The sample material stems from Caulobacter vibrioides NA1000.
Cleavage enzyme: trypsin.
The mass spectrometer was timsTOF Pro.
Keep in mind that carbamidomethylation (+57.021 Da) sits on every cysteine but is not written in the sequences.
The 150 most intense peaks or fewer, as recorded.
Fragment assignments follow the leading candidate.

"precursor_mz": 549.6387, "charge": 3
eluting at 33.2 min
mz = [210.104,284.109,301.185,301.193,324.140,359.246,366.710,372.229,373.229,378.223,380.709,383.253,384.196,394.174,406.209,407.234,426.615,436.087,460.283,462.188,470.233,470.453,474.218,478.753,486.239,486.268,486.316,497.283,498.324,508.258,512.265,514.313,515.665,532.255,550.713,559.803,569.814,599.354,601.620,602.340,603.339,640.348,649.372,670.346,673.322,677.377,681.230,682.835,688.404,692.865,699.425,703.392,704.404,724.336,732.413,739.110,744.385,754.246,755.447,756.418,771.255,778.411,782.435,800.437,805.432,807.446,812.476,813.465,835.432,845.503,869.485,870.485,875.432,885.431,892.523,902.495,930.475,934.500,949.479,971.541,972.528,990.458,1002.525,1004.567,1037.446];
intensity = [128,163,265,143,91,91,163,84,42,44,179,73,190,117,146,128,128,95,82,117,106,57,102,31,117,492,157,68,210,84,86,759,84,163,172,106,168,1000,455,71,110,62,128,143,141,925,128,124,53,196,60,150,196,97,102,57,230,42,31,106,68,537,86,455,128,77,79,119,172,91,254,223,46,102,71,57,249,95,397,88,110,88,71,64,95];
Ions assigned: y3 301.185, y4 372.229, y5 486.268, y6 599.354, y8 755.447, y8 2+ 378.223, y9 812.476, y10 869.485, b4 514.313, b5 677.377, b6 778.411, b7 835.432, b9 949.479, b4-NH3 497.283, b6-H2O 2+ 380.709, b8-NH3 875.432, a4 486.316, a7 807.446, y4 isotope 373.229, y10 isotope 870.485
Putative IDs:
- RPIFYTGGGVINAGPK, 0.99
PTMs: none
Chemical formula: C76H119N21O20
Intensity explained: 42%
Bond coverage: 10 of 15
Precursor neutral mass: 1645.894 Da
Order taken from the database: R1-F4, G14-K16